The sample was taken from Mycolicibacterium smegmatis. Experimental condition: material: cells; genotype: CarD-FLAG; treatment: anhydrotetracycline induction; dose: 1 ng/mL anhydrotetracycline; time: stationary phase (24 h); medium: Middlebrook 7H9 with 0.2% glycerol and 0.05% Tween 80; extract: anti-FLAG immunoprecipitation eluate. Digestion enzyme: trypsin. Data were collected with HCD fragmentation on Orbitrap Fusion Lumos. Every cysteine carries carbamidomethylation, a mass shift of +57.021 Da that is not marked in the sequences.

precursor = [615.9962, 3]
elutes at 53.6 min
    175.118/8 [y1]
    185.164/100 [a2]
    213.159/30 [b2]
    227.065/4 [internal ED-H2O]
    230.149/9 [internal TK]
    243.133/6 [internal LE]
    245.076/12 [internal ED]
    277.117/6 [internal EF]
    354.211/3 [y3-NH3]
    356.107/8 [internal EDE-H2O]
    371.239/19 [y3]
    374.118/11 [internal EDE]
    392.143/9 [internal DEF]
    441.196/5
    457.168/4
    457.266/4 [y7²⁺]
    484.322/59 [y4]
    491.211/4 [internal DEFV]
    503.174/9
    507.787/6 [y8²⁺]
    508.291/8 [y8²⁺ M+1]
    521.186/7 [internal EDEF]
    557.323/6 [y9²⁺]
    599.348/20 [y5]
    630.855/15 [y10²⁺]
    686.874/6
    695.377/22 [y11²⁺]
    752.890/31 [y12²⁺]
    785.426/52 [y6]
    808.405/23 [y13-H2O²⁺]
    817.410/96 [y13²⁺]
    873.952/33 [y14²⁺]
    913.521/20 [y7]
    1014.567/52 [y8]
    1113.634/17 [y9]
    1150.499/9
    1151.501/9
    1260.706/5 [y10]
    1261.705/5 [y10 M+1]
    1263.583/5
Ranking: {"VLEDEFVTKWDLPVR": "secure, 99%"}
PTMs: none | Chemical formula: C86H132N20O25 | Monoisotopic mass: 1844.9672 Da | Mass error: -0.3 ppm | Matched intensity: 94% | Protein match: 3-oxoacyl-(Acyl-carrier-protein) synthase 1 KasA (kasA, I7FPP0) | Residues: 45-59 | Order not fixed by the main ion series: P13-V14